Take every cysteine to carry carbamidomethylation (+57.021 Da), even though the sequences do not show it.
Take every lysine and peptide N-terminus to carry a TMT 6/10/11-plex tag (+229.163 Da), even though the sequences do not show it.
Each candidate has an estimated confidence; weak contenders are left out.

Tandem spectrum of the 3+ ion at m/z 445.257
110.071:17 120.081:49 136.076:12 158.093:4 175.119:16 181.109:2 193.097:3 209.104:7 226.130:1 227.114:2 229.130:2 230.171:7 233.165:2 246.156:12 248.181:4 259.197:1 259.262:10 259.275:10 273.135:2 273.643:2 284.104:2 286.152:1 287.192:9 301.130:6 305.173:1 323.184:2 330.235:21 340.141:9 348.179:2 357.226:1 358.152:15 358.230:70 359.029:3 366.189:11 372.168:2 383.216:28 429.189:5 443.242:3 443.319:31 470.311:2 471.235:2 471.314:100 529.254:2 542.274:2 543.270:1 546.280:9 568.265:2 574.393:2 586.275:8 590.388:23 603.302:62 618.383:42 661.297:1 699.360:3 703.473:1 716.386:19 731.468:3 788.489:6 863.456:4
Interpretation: GALFLGYHAR
Certainty: confident
Mods: only the fixed ones
Molecular formula: C60[13C]4H97N16[15N]O14
Share of listed intensity explained: 90%
From protein: D-aminopeptidase (dppA, P26902)
Taxon: Bacillus subtilis
Precursor neutral mass: 1332.749 Da
Ion assignments:
* 175.119 = y1
* 246.156 = y2
* 383.216 = y3
* 546.280 = y4
* 273.643 = y4^2
* 603.302 = y5
* 716.386 = y6
* 863.456 = y7
* 287.192 = b1
* 358.230 = b2
* 471.314 = b3
* 618.383 = b4
* 731.468 = b5
* 788.489 = b6
* 158.093 = y1-NH3
* 229.130 = y2-NH3
* 366.189 = y3-NH3
* 529.254 = y4-NH3
* 586.275 = y5-NH3
* 699.360 = y6-NH3
* 259.197 = a1
* 330.235 = a2
* 443.319 = a3
* 590.388 = a4
* 703.473 = a5
* 181.109 = int. HA-CO
* 209.104 = int. HA
* 273.135 = int. YH-CO
* 301.130 = int. YH
* 358.152 = int. GYH
* 372.168 = int. YHA
* 429.189 = int. GYHA
* 471.235 = int. LGYH
* 110.071 = H immonium
* 120.081 = F immonium
* 136.076 = Y immonium
* 230.171 = tag ion

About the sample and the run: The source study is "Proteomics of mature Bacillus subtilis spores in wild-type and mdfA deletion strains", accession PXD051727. This sample is of Bacillus subtilis PY79 origin. Conditions of this sample: strain: PY79; material: mature spores; extract: high pH reversed-phase peptide fraction; fraction: 8. Proteolysis was carried out with trypsin. For these measurements the instrument was Orbitrap Fusion.